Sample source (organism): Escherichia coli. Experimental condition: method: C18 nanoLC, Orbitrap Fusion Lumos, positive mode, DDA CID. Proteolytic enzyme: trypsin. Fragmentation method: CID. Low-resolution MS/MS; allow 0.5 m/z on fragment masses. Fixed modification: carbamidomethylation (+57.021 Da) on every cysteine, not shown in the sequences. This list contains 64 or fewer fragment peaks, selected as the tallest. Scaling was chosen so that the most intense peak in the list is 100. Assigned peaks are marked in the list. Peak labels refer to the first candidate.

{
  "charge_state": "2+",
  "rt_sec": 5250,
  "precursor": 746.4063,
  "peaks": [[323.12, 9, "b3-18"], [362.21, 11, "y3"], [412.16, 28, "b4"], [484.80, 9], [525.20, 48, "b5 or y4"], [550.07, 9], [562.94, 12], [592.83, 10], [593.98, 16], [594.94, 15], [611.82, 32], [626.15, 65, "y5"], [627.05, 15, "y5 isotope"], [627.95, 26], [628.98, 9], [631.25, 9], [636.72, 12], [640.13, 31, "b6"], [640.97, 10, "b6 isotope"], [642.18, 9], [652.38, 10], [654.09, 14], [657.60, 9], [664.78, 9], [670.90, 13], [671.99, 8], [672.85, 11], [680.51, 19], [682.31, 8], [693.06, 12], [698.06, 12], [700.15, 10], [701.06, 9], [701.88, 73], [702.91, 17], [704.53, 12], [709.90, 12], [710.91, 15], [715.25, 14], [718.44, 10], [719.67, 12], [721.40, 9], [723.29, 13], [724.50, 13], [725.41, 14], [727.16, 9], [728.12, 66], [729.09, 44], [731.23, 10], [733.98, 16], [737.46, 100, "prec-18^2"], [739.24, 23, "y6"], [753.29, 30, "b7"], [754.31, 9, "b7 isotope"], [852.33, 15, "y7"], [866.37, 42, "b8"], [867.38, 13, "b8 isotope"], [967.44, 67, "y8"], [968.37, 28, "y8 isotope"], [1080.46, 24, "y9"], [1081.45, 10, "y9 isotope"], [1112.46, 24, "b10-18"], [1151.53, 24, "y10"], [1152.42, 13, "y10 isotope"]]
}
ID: [Delta:H(2)C(2)]-VSQALDILTYTNK
P(correct): 0.85
Alternative assignments: something else 0.15
Calculated mass: 1490.7981 Da; Error: -0.0 ppm